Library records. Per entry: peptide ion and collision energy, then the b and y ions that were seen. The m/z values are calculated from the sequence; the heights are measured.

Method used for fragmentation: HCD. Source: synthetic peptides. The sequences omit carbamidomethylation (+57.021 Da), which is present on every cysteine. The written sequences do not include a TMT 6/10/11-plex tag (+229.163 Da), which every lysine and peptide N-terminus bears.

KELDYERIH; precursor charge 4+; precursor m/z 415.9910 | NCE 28
156.077: 19 y1
213.135: 3 y3++
269.161: 2 y2
277.656: 1 y4++
294.218: 3 b1++
358.739: 16 b2++
359.188: 42 y5++
415.281: 13 b3++
425.262: 10 y3
464.934: 48 b7+++
472.794: 100 b4++
502.629: 16 b8+++
554.305: 17 y4
618.847: 5 b6++
717.368: 5 y5
832.395: 2 y6

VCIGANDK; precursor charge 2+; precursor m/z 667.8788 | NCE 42
329.239: 51 b1
376.276: 100 y1
489.269: 65 b2
491.303: 13 y2
602.353: 16 b3
605.346: 13 y3
676.383: 11 y4
730.412: 12 b5
733.404: 35 y5
844.455: 9 b6
846.488: 9 y6
959.482: 18 b7
1006.519: 18 y7

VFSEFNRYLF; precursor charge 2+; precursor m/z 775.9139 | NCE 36
166.086: 11 y1
279.170: 9 y2
329.239: 64 b1
476.307: 26 b2
555.301: 56 b7++
563.339: 18 b3
598.335: 10 y4
636.832: 29 b8++
692.382: 86 b4
693.374: 38 b9++
712.378: 11 y5
839.450: 44 b5
859.446: 34 y6
953.493: 28 b6
988.489: 13 y7
1075.521: 50 y8
1222.589: 100 y9

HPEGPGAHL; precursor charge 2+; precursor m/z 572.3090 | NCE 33
269.161: 81 y2
325.677: 3 b4++
340.198: 7 y3
367.229: 80 b1
374.203: 2 b5++
397.219: 2 y4
402.714: 27 b6++
438.232: 31 b7++
464.282: 2 b2
494.272: 14 y5
506.762: 79 b8++
551.294: 25 y6
593.324: 26 b3
650.346: 18 b4
680.336: 3 y7
747.399: 1 b5
777.389: 48 y8
804.420: 15 b6
875.457: 100 b7

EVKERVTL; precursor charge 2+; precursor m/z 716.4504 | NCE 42
233.150: 12 y2
332.218: 3 y3
359.213: 100 b1
458.281: 40 b2
472.794: 24 b4++
487.813: 4 y6++
488.319: 59 y4
537.348: 27 y7++
550.845: 85 b5++
600.379: 14 b6++
617.362: 18 y5
650.903: 29 b7++
815.539: 12 b3
944.582: 22 b4
974.620: 14 y6
1073.688: 40 y7

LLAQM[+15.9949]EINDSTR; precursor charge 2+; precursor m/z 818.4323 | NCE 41
175.119: 54 y1
276.167: 11 y2
343.254: 100 b1
363.199: 100 y3
456.338: 55 b2
478.226: 7 y4
527.375: 43 b3
592.269: 6 y5
655.434: 28 b4
705.353: 14 y6
802.469: 2 b5
834.395: 9 y7
1273.666: 2 b9